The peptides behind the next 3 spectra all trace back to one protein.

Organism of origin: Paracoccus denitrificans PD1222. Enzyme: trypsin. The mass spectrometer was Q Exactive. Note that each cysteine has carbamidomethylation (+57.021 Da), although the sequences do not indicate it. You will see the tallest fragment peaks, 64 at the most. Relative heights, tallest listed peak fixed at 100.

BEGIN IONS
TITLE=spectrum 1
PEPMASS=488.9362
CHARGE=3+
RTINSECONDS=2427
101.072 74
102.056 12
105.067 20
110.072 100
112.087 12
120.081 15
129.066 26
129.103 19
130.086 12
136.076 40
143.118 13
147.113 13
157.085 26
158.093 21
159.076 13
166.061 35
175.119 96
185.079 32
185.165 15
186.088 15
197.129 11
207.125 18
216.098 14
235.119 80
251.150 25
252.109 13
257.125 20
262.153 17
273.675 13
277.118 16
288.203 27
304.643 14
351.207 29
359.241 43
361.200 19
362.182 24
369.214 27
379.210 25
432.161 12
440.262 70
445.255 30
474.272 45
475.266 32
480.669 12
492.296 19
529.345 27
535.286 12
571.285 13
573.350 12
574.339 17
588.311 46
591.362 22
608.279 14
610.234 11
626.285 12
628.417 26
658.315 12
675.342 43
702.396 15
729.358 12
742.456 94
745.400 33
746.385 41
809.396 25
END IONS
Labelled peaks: 175.119 -> y1 +R | 288.203 -> y2 +L | 359.241 -> y3 +A | 474.272 -> y4 +D | 588.311 -> y5 +N | 675.342 -> y6 +S | 746.385 -> y7 +A | 379.210 -> b3 +QIH | 492.296 -> b4 +L | 591.362 -> b5 +V | 158.093 -> y1-NH3 | 571.285 -> y5-NH3 | 658.315 -> y6-NH3 | 729.358 -> y7-NH3 | 535.286 -> y10-NH3^2+ | 361.200 -> b3-H2O | 362.182 -> b3-NH3 | 475.266 -> b4-NH3 | 573.350 -> b5-H2O | 574.339 -> b5-NH3 | 702.396 -> b6-NH3 | 351.207 -> b6-H2O^2+ | 101.072 -> a1 | 159.076 -> int AS | 251.150 -> int IH | 110.072 -> immonium H | 112.087 -> immonium R-NH3
Ranked matches:
1) QIHLVQASNDALR (prob. 99%)

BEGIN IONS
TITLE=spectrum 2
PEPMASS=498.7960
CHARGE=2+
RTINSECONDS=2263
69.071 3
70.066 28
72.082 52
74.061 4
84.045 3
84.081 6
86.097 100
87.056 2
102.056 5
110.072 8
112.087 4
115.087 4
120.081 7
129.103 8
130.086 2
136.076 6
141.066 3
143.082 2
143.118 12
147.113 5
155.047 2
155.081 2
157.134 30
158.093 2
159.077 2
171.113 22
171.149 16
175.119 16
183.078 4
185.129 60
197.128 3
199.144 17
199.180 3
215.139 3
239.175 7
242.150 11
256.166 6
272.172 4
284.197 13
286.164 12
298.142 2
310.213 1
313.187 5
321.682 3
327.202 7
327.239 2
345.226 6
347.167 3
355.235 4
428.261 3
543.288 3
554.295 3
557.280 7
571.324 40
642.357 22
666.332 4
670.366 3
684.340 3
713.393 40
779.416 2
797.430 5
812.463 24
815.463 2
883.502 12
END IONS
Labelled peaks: 175.119 -> y1 +R | 345.226 -> y3 +AV | 571.324 -> y5 +PE | 286.164 -> y5^2+ | 642.357 -> y6 +A | 321.682 -> y6^2+ | 713.393 -> y7 +A | 812.463 -> y8 +V | 883.502 -> y9 +A | 185.129 -> b2 +IA | 284.197 -> b3 +V | 355.235 -> b4 +A | 158.093 -> y1-NH3 | 554.295 -> y5-NH3 | 157.134 -> a2 | 327.239 -> a4 | 115.087 -> int AA-CO | 143.082 -> int AA | 143.118 -> int AV-CO | 171.113 -> int AV | 242.150 -> int AVA | 298.142 -> int APE | 313.187 -> int AVAA | 70.066 -> immonium P | 72.082 -> immonium V | 84.045 -> immonium E-H2O | 86.097 -> immonium L/I | 102.056 -> immonium E | 112.087 -> immonium R-NH3
Ranked matches:
1) IAVAAPEAVR (prob. 99%)

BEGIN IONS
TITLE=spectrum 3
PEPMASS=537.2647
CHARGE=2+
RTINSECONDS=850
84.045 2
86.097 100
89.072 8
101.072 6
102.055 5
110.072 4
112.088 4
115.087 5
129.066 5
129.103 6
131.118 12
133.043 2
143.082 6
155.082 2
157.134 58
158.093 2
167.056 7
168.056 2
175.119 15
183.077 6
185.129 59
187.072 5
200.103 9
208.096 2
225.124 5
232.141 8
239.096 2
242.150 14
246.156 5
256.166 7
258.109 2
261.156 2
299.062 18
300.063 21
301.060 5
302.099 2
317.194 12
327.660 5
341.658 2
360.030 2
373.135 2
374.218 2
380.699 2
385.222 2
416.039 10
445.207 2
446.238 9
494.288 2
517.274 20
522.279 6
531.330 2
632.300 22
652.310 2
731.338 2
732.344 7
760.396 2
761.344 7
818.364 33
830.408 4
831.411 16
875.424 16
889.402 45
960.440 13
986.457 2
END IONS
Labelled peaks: 175.119 -> y1 +R | 246.156 -> y2 +A | 317.194 -> y3 +A | 446.238 -> y4 +E | 517.274 -> y5 +A | 632.300 -> y6 +D | 761.344 -> y7 +E | 818.364 -> y8 +G | 889.402 -> y9 +A | 445.207 -> y9^2+ | 960.440 -> y10 +A | 185.129 -> b2 +LA | 256.166 -> b3 +A | 158.093 -> y1-NH3 | 157.134 -> a2 | 101.072 -> int AG-CO | 115.087 -> int AA-CO | 129.066 -> int AG | 143.082 -> int AA | 187.072 -> int GE | 200.103 -> int AAG | 258.109 -> int AGE | 302.099 -> int GED | 373.135 -> int AGED | 84.045 -> immonium E-H2O | 86.097 -> immonium L/I | 102.055 -> immonium E | 112.088 -> immonium R-NH3
Ranked matches:
1) LAAGEDAEAAR (prob. 99%)

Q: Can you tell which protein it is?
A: Alpha/beta hydrolase fold protein (Pden_3821, A1B8P3).

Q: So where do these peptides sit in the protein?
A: IAVAAPEAVR (95-104), LAAGEDAEAAR (133-143), QIHLVQASNDALR (168-180).

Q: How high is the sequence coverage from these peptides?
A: They cover 13% of the protein, 34 of its 256 residues.